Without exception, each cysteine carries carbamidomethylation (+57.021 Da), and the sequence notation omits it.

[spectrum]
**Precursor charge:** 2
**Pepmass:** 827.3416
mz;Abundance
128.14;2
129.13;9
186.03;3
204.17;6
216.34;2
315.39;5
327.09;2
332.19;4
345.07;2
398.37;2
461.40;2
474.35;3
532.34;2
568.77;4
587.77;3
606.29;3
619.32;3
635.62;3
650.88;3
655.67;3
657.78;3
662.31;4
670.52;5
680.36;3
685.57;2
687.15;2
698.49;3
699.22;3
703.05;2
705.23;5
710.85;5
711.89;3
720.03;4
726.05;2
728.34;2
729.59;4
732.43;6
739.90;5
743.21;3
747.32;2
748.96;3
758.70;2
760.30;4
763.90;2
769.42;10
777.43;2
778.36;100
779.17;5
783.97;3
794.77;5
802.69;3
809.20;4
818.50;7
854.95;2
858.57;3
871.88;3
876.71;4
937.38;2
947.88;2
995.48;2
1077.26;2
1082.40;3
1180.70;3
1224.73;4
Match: SKEES[Phospho]HEQSAEQGK 90% / SKEESHEQS[Phospho]AEQGK 10%
The peaks do not settle the modification site.
PTMs: phosphorylation on S5
Formula: C62H101N20O31P
Calculated monoisotopic mass: 1652.6679 Da
Share of listed intensity explained: 18%
Protein: SPARC-like protein 1 (SPARCL1, Q14515)
Location: 76-89
Taxon: Homo sapiens
Measured neutral mass: 1652.669 Da
Peak identities (first sequence): 129.13: y1-H2O, 204.17: y2, 216.34: b2, 327.09: b3-H2O, 332.19: y3, 461.40: y4, 474.35: b4, 532.34: y5, 619.32: y6, 680.36: b6-H3PO4, 747.32: y7, 760.30: b6-H2O, 858.57: y8-H2O, 937.38: b8-H3PO4, 995.48: y9-H2O, 1082.40: y10-H3PO4, 1224.73: b11-H3PO4

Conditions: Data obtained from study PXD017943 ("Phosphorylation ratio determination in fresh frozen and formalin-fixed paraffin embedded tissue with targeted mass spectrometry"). This one is from Homo sapiens. Experimental condition: material: fresh frozen brain tissue; clinical group: glioblastoma multiforme. The instrument used was Orbitrap Fusion Lumos. MS2 resolution: low (0.5 m/z tolerance).